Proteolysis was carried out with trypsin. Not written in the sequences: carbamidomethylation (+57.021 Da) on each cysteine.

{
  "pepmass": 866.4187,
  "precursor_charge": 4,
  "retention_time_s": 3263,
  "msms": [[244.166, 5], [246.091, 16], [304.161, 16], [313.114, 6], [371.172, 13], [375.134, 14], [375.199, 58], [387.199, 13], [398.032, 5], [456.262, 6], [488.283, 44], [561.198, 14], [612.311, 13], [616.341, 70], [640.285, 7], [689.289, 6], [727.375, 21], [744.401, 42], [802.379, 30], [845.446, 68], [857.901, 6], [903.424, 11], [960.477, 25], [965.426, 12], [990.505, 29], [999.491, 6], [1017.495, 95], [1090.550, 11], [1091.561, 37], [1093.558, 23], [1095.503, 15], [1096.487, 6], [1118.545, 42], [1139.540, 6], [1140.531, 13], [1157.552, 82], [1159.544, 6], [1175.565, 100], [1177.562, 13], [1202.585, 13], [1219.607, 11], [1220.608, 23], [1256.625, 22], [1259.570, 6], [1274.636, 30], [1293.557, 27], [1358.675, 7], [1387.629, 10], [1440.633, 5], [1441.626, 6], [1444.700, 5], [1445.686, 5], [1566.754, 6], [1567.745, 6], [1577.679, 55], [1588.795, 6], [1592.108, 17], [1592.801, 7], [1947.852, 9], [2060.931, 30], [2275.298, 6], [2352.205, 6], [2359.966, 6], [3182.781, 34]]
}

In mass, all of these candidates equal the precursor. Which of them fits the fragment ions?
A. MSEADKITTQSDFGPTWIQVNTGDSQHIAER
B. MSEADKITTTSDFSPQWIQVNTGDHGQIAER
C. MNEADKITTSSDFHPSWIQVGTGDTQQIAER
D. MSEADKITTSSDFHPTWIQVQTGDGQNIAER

Answer C: MNEADKITTSSDFHPSWIQVGTGDTQQIAER.

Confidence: highly likely
Annotation: b2 (246.09), y2 (304.16), internal PSW (371.17), b3 (375.13), y3 (375.20), y4 (488.28), b5 (561.20), internal PSWIQ (612.31), y5 (616.34), b6 (689.29), y6-NH3 (727.38), y6 (744.40), b7 (802.38), y7 (845.45), b8 (903.42), y8 (960.48), b17-H2O++ (965.43), y9-H2O (999.49), y9 (1017.50), y10 (1118.55), y11-H2O (1157.55), y11 (1175.57), y21-H2O++ (1177.56), y12-H2O (1256.63), y12 (1274.64), b12 (1293.56), b13 (1440.63), b13 M+1 (1441.63), b14 (1577.68), b17 (1947.85), b18 (2060.93)